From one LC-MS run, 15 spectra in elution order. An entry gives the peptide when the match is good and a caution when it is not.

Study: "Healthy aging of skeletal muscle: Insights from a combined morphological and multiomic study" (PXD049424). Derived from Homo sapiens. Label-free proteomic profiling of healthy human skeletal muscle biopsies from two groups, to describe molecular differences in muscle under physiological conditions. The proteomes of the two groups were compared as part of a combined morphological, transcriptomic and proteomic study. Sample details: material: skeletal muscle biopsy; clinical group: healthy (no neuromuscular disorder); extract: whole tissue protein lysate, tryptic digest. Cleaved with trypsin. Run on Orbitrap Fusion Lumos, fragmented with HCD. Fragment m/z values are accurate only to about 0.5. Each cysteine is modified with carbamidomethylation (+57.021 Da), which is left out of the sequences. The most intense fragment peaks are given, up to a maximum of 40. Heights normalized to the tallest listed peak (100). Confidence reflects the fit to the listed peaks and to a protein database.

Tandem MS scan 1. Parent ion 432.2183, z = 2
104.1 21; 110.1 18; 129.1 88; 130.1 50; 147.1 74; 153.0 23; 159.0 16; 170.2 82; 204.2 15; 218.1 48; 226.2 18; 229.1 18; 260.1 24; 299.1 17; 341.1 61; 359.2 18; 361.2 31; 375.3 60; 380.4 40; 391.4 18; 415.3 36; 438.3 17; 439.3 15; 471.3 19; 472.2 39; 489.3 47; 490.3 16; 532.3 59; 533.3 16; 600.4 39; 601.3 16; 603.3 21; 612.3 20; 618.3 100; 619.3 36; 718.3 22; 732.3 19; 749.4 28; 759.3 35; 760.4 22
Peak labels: 104.1 = Imm-M, 129.1 = y1-18, 147.1 = y1, 218.1 = a2, 229.1 = b2-17, 260.1 = y2, 361.2 = y3, 375.3 = y6^2+, 471.3 = y4-18, 489.3 = y4, 490.3 = y4 M+1, 618.3 = y5, 619.3 = y5 M+1, 732.3 = y6-17, 749.4 = y6
Call: NMEQTIK - probable
Modifications: none | Bonds covered: 6 of 6

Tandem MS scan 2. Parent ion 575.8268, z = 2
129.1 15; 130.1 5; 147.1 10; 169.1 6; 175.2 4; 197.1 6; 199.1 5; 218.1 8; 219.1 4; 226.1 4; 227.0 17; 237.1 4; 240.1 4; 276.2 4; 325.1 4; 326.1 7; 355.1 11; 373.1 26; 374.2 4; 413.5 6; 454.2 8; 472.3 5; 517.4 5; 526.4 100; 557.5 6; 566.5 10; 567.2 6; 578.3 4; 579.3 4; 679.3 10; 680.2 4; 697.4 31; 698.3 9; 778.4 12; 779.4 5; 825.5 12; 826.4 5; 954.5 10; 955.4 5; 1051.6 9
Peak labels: 129.1 = y1-18, 147.1 = y1, 169.1 = a2, 197.1 = b2, 276.2 = y2, 326.1 = b3, 355.1 = y3-18, 373.1 = y3, 374.2 = y3 M+1, 472.3 = y4, 526.4 = y9^2+, 566.5 = precursor-18^2+, 679.3 = b6, 680.2 = b6 M+1, 697.4 = y6, 698.3 = y6 M+1, 778.4 = b7, 779.4 = b7 M+1, 825.5 = y7, 826.4 = y7 M+1, 954.5 = y8, 955.4 = y8 M+1, 1051.6 = y9
Call: VPEKPQVPEK - confident
Modifications: none | Bonds covered: 8 of 9 | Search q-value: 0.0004 | Protein's organism: Homo sapiens

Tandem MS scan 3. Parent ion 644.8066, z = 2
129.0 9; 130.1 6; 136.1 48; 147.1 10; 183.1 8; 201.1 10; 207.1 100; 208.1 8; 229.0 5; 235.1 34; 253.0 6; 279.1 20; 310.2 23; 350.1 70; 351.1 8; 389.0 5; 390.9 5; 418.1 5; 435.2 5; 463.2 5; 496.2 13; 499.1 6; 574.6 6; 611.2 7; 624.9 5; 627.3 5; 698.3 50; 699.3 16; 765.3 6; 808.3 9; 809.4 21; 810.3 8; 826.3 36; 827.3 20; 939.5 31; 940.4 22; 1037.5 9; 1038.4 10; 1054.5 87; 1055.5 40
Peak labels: 129.0 = y1-18, 136.1 = Imm-Y, 147.1 = y1, 207.1 = a2, 235.1 = b2, 310.2 = y2, 350.1 = b3, 351.1 = b3 M+1, 435.2 = a4, 463.2 = b4, 496.2 = y4, 611.2 = y5, 698.3 = y6, 699.3 = y6 M+1, 765.3 = a7, 808.3 = y7-18, 809.4 = y7-17, 810.3 = y7-17 M+1, 826.3 = y7, 827.3 = y7 M+1, 939.5 = y8, 940.4 = y8 M+1, 1037.5 = y9-17, 1054.5 = y9, 1055.5 = y9 M+1
Call: AYDLQSDSVYK - confident
Modifications: none | Bonds covered: 8 of 10 | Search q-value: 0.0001 | Protein's organism: Homo sapiens

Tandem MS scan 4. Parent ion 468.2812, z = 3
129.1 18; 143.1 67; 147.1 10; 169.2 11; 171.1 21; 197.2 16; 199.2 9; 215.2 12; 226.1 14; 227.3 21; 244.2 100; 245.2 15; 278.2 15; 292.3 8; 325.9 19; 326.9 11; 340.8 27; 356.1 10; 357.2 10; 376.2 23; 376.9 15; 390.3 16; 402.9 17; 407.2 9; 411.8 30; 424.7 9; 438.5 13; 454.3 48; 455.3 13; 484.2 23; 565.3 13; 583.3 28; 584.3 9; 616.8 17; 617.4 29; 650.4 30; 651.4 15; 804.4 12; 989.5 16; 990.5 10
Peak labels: 129.1 = y1-18, 143.1 = a2, 147.1 = y1, 171.1 = b2, 226.1 = y2-18, 244.2 = y2, 325.9 = y6^2+, 411.8 = y11^3+, 454.3 = y4, 455.3 = y4 M+1, 616.8 = y11^2+, 650.4 = y6, 651.4 = y6 M+1
Call: AVPEEKVPVPIPK - confident
Modifications: none | Bonds covered: 5 of 12 | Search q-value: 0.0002 | Protein's organism: Homo sapiens

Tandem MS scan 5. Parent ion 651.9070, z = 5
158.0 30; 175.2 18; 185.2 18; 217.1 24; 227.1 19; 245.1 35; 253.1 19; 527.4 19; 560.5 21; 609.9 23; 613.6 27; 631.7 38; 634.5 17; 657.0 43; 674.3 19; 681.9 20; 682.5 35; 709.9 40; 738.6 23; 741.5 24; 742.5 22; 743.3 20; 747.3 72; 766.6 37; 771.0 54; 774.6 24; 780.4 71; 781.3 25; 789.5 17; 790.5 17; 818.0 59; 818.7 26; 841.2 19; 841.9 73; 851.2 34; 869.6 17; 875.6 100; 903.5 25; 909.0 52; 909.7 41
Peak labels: 158.0 = y1-17, 175.2 = y1, 560.5 = y5, 674.3 = y6, 709.9 = y15^2+, 774.6 = y16^2+
Call: GTQIEENPLEENILAGEAASQAGDSGNEAANR - possible

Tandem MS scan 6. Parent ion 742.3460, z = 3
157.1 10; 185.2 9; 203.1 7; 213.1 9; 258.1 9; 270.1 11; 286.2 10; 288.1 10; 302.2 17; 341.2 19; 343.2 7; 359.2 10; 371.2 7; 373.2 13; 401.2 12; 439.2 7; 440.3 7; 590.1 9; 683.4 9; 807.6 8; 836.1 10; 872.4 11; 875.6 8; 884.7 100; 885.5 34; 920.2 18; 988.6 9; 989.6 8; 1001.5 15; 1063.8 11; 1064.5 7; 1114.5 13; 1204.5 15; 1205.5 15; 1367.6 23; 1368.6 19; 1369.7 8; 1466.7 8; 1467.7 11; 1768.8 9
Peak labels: 157.1 = b2, 258.1 = a3 or y2-18, 286.2 = b3, 359.2 = a4, 439.2 = y3, 440.3 = b5-18, 590.1 = y14^3+, 807.6 = y12^2+, 836.1 = y13^2+, 875.6 = y14-18^2+, 884.7 = y14^2+, 920.2 = y15^2+, 988.6 = y7, 1063.8 = y18^2+, 1204.5 = y9, 1367.6 = y10, 1368.6 = y10 M+1, 1466.7 = y11, 1768.8 = b16-18
Call: VGETAPGFVYSEYEKEYEK - confident
Modifications: none | Bonds covered: 12 of 18 | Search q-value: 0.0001 | Protein's organism: Homo sapiens

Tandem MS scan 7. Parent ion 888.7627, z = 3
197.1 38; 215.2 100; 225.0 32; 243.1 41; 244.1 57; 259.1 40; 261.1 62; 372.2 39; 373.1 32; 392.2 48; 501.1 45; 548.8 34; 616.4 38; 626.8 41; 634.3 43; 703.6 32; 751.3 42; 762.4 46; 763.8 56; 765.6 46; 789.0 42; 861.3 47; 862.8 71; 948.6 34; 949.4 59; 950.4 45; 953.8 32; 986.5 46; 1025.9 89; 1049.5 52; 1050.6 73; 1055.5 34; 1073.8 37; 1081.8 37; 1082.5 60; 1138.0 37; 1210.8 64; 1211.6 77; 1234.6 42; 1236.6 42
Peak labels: 215.2 = a2, 243.1 = b2, 261.1 = y2, 372.2 = b3, 392.2 = y3, 501.1 = b4, 634.3 = y5, 762.4 = y6, 986.5 = b8, 1025.9 = y19^2+, 1082.5 = y20^2+, 1211.6 = y22^2+, 1236.6 = y12
Call: ELEEISERLEEASGATSAQIEMNK - probable
Modifications: none | Bonds covered: 10 of 23 | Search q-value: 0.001 | Protein's organism: Homo sapiens

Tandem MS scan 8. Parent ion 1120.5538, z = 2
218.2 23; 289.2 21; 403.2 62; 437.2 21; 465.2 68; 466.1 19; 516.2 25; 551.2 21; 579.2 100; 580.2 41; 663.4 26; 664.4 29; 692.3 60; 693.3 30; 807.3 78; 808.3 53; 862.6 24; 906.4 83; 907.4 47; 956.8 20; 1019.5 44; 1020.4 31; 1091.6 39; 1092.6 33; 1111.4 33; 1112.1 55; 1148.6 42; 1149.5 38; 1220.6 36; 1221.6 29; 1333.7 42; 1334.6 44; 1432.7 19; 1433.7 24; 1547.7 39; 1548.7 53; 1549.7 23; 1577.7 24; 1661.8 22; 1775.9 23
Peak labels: 551.2 = a5, 579.2 = b5, 580.2 = b5 M+1, 663.4 = y5, 807.3 = b7, 906.4 = b8, 907.4 = b8 M+1, 1091.6 = b10, 1092.6 = y10, 1111.4 = precursor-18^2+, 1148.6 = b11, 1334.6 = y13, 1433.7 = y14, 1577.7 = b16, 1661.8 = y16
Call: QDGMFDLVANGGASLTLVFER - probable
Modifications: none | Bonds covered: 6 of 20 | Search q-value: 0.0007 | Protein's organism: Homo sapiens

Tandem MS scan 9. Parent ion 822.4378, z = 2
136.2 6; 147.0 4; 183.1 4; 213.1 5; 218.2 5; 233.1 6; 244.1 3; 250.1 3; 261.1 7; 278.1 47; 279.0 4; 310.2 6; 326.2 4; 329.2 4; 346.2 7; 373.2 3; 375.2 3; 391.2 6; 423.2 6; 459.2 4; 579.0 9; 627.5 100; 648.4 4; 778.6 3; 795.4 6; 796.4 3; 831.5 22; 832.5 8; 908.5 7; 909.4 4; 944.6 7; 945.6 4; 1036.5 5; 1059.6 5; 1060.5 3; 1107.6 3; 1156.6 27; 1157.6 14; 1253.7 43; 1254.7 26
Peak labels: 147.0 = y1, 218.2 = y2, 250.1 = a2, 261.1 = b2-17, 278.1 = b2, 329.2 = y3-17, 346.2 = y3, 373.2 = b3-18, 391.2 = b3, 459.2 = y4, 579.0 = y10^2+, 627.5 = y11^2+, 795.4 = b7-18, 831.5 = y7, 832.5 = y7 M+1, 944.6 = y8, 945.6 = y8 M+1, 1059.6 = y9, 1060.5 = y9 M+1, 1156.6 = y10, 1157.6 = y10 M+1, 1253.7 = y11, 1254.7 = y11 M+1
Call: YNLPPDLPQFIQAK - probable
Modifications: none | Bonds covered: 10 of 13 | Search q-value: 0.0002 | Protein's organism: Homo sapiens

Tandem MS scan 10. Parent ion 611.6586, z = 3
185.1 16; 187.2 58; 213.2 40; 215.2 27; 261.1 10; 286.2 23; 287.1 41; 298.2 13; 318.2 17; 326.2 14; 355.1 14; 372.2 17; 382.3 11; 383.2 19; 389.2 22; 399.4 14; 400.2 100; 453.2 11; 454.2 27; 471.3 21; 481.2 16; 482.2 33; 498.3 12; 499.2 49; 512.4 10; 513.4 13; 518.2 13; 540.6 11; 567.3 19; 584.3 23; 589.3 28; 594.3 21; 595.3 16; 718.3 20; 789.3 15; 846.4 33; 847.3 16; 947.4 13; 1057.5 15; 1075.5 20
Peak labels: 187.2 = a2, 215.2 = b2, 261.1 = y3, 286.2 = b3, 318.2 = y4, 372.2 = y5-17, 389.2 = y5, 512.4 = b5, 518.2 = y6, 589.3 = y7, 718.3 = y8, 789.3 = y9, 846.4 = y10, 847.3 = y10 M+1, 947.4 = y11, 1057.5 = y13-18, 1075.5 = y13
Call: TLALLFVGATGAEAEAGGGK - probable
Modifications: none | Bonds covered: 13 of 19 | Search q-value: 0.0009 | Protein's organism: Homo sapiens

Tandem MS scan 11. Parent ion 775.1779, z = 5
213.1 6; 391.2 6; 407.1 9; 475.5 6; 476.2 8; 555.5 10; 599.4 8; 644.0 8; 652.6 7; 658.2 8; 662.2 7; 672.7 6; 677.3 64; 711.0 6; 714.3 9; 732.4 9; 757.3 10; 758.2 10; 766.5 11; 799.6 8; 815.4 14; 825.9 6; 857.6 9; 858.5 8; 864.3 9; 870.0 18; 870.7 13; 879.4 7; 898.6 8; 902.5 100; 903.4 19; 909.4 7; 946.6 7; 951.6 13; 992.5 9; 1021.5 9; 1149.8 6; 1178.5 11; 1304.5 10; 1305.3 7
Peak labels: 391.2 = y3, 714.3 = y6, 732.4 = b6 or y19^3+, 815.4 = y7, 870.0 = y23^3+, 879.4 = b7, 898.6 = y15^2+, 902.5 = y24^3+, 951.6 = y25^3+, 1021.5 = b9, 1178.5 = y10, 1304.5 = y23^2+
Call: EEVDQMFAAFPPDVTGNLDYKNLVHIITHGEEKD - probable
Modifications: none | Bonds covered: 9 of 33 | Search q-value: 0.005 | Protein's organism: Homo sapiens

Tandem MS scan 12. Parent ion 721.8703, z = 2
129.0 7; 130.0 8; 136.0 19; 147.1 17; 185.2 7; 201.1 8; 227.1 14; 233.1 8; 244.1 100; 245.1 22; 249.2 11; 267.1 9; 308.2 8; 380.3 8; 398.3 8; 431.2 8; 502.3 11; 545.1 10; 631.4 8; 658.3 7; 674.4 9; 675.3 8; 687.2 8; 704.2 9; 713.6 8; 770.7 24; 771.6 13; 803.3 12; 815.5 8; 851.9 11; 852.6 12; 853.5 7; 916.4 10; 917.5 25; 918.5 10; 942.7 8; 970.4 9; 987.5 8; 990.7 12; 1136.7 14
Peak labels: 129.0 = y1-18, 130.0 = y1-17, 147.1 = y1, 267.1 = y2-17, 380.3 = y3-17, 770.7 = b6, 771.6 = b6 M+1, 917.5 = b7, 918.5 = b7 M+1, 942.7 = y7
Call: ELEERIM[Oxidation]ELHK - probable
Modifications: oxidation on M7 | Bonds covered: 4 of 10 | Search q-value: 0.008 | Protein's organism: Homo sapiens

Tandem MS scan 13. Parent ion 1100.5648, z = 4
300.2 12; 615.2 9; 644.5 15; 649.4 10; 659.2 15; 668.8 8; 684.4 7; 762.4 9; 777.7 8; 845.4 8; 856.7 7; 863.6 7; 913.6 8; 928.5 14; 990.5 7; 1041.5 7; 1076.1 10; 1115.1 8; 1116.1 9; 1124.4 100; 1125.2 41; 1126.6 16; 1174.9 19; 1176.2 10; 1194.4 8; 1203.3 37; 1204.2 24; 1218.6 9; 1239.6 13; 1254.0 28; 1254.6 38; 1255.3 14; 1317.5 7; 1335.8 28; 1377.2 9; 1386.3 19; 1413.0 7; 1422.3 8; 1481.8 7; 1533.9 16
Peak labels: 300.2 = b3, 615.2 = b6-18, 684.4 = y11^2+, 762.4 = b7, 845.4 = b8-18, 863.6 = b8, 990.5 = b10-17, 1124.4 = y9, 1125.2 = y9 M+1, 1174.9 = y20^2+, 1194.4 = y21-18^2+ or y21-17^2+, 1203.3 = y21^2+, 1239.6 = y10, 1254.0 = y22^2+
Call: LADFSVETGSPIVLEATYTGTPPISVSWIKDEYLISQSER - probable
Modifications: none | Bonds covered: 9 of 39 | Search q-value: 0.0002 | Protein's organism: Homo sapiens

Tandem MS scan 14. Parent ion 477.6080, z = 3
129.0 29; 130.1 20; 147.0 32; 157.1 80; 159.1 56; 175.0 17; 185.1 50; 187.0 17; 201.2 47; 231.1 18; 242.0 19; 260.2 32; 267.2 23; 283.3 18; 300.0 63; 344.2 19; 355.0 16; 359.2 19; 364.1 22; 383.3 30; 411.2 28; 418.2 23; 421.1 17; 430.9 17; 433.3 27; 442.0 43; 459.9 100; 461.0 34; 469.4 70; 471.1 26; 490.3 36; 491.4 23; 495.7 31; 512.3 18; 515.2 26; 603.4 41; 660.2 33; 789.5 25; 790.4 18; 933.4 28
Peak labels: 129.0 = y1-18, 147.0 = y1, 157.1 = a2, 159.1 = Imm-W, 185.1 = b2, 260.2 = y2, 300.0 = b3, 359.2 = y3, 471.1 = b8^2+, 490.3 = y4, 603.4 = y5, 789.5 = y6
Call: ALDLTQWLMVLK - confident
Modifications: none | Bonds covered: 8 of 11 | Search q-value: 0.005 | Protein's organism: Homo sapiens

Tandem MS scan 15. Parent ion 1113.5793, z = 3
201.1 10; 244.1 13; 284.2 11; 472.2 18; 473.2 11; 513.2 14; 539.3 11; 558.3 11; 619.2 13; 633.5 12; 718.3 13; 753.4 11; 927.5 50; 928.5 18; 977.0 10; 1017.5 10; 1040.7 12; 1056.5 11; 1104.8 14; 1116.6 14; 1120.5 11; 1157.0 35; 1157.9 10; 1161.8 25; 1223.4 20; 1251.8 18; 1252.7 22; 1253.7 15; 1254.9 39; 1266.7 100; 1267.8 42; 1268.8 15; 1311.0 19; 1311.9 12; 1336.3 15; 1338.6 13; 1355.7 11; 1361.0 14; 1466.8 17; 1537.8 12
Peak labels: 201.1 = a2, 472.2 = b4, 619.2 = b5, 718.3 = b6, 927.5 = y8, 928.5 = y8 M+1, 1017.5 = b8, 1040.7 = y19^2+, 1056.5 = y9, 1161.8 = y21^2+, 1254.9 = y22^2+ or b22^2+, 1266.7 = y11, 1267.8 = y11 M+1, 1338.6 = b24-18^2+, 1361.0 = y24^2+, 1466.8 = y13, 1537.8 = y14
Call: DLNEFVLWLEEADNIASIPLEPGKEQQLK - probable
Modifications: none | Bonds covered: 10 of 28 | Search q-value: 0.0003 | Protein's organism: Homo sapiens